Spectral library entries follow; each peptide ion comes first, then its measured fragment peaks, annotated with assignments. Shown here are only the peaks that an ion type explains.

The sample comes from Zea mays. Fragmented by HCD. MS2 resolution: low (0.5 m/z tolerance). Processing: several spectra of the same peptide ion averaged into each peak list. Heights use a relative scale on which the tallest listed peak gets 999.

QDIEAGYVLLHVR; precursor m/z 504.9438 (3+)
    136.03;547 <immonium Y>
    175.16;202 <y1>
    206.20;75 <y3 2+>
    226.14;100 <b2-H2O>
    244.13;84 <b2>
    262.83;101 <y4 2+>
    274.27;134 <y2>
    319.29;80 <y5 2+>
    339.29;53 <b3-H2O>
    340.22;80 <b3-NH3>
    368.72;94 <y6 2+>
    394.30;71 <y3-NH3>
    411.30;506 <y3>
    412.28;61 <y3 isotope>
    450.42;60 <y7 2+>
    468.31;76 <b4-H2O>
    478.94;111 <y8 2+>
    499.05;53 <parent-H2O 3+>
    514.38;86 <y9 2+>
    524.40;739 <y4>
    525.38;136 <y4 isotope>
    539.34;51 <b5-H2O>
    569.85;88 <y10-H2O 2+>
    579.12;48 <y10 2+>
    596.38;265 <b6-H2O>
    597.37;81 <b6-H2O isotope>
    637.53;999 <y5>
    638.49;197 <y5 isotope>
    736.58;450 <y6>
    737.59;99 <y6 isotope>
    759.44;260 <b7-H2O>
    760.44;65 <b7-H2O isotope>
    858.50;126 <b8-H2O>
    899.65;75 <y7>
    956.66;172 <y8>
    957.72;48 <y8 isotope>
    1027.67;121 <y9>
    1156.76;45 <y10>
Confidence in the match: 0.99

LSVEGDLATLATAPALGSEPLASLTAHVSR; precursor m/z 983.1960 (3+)
    175.16;149 <y1>
    201.21;165 <b2>
    262.20;233 <y2>
    282.22;230 <b3-H2O>
    468.36;150 <b5-H2O>
    498.38;164 <y4>
    551.37;162 <y5-H2O>
    569.40;201 <y5>
    576.49;194 <y11 2+>
    583.39;191 <b6-H2O>
    670.45;191 <y6>
    844.74;147 <y17-H2O 2+>
    853.53;454 <y17 2+>
    870.63;322 <y8>
    871.63;141 <y8 isotope>
    939.73;178 <y19 2+>
    941.63;291 <y9>
    975.32;199 <y20 2+>
    1054.68;155 <y10>
    1151.76;999 <y11>
    1152.74;456 <y11 isotope>
    1280.78;198 <y12>
    1367.78;243 <y13>
    1424.81;475 <y14>
    1425.83;275 <y14 isotope>
    1705.97;408 <y17>
    1707.03;290 <y17 isotope>
Confidence in the match: 0.99